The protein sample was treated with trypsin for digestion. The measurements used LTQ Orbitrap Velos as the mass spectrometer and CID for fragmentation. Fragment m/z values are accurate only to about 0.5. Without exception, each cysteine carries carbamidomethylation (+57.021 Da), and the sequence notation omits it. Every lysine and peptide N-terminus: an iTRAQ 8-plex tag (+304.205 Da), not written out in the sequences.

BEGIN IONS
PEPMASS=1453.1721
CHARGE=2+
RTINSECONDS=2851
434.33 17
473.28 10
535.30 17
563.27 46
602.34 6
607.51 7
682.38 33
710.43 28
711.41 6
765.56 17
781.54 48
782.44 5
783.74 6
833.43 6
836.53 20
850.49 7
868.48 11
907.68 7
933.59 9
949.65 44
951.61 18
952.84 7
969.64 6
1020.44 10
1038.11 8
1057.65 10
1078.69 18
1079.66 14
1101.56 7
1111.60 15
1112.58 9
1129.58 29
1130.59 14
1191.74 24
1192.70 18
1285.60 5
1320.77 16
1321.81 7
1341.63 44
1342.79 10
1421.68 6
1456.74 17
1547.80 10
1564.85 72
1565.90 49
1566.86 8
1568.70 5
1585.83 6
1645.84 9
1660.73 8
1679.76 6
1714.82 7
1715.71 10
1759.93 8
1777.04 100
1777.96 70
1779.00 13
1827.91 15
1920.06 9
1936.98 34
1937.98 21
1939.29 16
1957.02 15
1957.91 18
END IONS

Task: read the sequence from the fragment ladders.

In neutral form, the 2+ precursor at m/z 1453.1721 has a mass of 2904.330 Da.

Take water plus a proton (19.018) as the start and read the y series from the C-terminus:
y 473.28: +454.26 = a gap, not read here
y 602.34: +129.06 = E
y 765.56: +163.22 = Y
y 836.53: +70.97 = A
y 949.65: +113.12 = L/I
y 1078.69: +129.04 = E
y 1191.74: +113.05 = L/I
y 1320.77: +129.03 = E
y 1564.85: +244.08 = perhaps D + E, or F + P, or L/I + M, or M(+15.99) + P (order unknown)
y 1679.76: +114.91 = D
y 1777.04: +97.28 = P
y 1936.98: +159.94 = C(+57.02)
From the end of the y ladder to the whole peptide (MH+): 968.36 = a gap, not read here

Stepping through the b ions from the N-terminus, beginning from a proton (1.007):
b1 434.33: +433.32 = E with the terminal +304.21
b2 563.27: +128.94 = E
b3 710.43: +147.16 = F
b4 781.54: +71.11 = A
b5 868.48: +86.94 = S
b6 969.64: +101.16 = T
b7 1129.58: +159.94 = C(+57.02)
b9 1341.63: +212.05 = perhaps D + P, or L/I + V (order unknown)
b10 1456.74: +115.11 = D
b11 1585.83: +129.09 = E
b12 1714.82: +128.99 = E
b13 1827.91: +113.09 = L/I
b14 1957.02: +129.11 = E

The steps fix EEFASTCPDDEELELAYE(454.26 Da), where a mass stands for residues that they leave open. L stands for leucine or isoleucine, which have the same mass.

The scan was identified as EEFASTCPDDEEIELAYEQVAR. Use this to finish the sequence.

Gap 454.26 -> QVAR (454.265)
Its calculated mass is 2904.328 Da, and the precursor gives 2904.330.

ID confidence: 0.99
Peak assignments: 434.33 -> b1, 473.28 -> y4, 535.30 -> a2, 563.27 -> b2, 602.34 -> y5, 682.38 -> a3, 710.43 -> b3, 711.41 -> b3 13C, 765.56 -> y6, 781.54 -> b4, 782.44 -> b4 13C, 836.53 -> y7, 850.49 -> b5-H2O, 868.48 -> b5, 949.65 -> y8, 951.61 -> b6-H2O, 969.64 -> b6, 1078.69 -> y9, 1079.66 -> y9 13C, 1101.56 -> a7, 1111.60 -> b7-H2O, 1112.58 -> b7-H2O 13C, 1129.58 -> b7, 1130.59 -> b7 13C, 1191.74 -> y10, 1192.70 -> y10 13C, 1320.77 -> y11, 1321.81 -> y11 13C, 1341.63 -> b9, 1342.79 -> b9 13C, 1456.74 -> b10, 1547.80 -> y13-NH3, 1564.85 -> y13, 1565.90 -> y13 13C, 1568.70 -> b11-NH3, 1585.83 -> b11, 1679.76 -> y14, 1714.82 -> b12, 1759.93 -> y15-NH3, 1777.04 -> y15, 1777.96 -> y15 13C, 1827.91 -> b13, 1936.98 -> y16, 1937.98 -> y16 13C, 1957.02 -> b14, 1957.91 -> b14 13C